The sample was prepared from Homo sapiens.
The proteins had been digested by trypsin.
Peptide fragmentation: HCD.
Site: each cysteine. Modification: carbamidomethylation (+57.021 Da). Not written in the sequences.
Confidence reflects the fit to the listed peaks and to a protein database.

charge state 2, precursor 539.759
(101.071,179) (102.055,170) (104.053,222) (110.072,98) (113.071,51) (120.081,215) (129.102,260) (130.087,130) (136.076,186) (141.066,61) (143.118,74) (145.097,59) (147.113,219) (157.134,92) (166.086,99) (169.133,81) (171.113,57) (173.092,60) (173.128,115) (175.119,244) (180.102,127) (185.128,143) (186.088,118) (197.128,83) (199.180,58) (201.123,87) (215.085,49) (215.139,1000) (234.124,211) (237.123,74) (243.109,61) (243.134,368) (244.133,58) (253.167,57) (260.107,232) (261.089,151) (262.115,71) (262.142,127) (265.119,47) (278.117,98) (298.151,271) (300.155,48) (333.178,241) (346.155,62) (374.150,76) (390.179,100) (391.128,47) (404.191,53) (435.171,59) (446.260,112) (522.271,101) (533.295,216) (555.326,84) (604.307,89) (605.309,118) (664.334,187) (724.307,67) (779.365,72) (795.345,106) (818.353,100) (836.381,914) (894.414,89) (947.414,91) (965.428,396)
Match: LEGDMSLADK
Posterior probability: 99%
Mods: none
Calculated mass: 1077.5012 Da
Cleavages seen: 9 of 9
Protein's organism: Homo sapiens
Order not fixed by the main ion series: none
Peak identities:
147.113  y1
262.142  y2
333.178  y3
446.260  y4
533.295  y5
664.334  y6
779.365  y7
390.179  y7++
836.381  y8
965.428  y9
243.134  b2
300.155  b3
129.102  y1-H2O
130.087  y1-NH3
244.133  y2-H2O
947.414  y9-H2O
215.139  a2
157.134  int. LA-CO
173.128  int. SL-CO
185.128  int. LA
201.123  int. SL
391.128  int. GDMS
102.055  imm. E
104.053  imm. M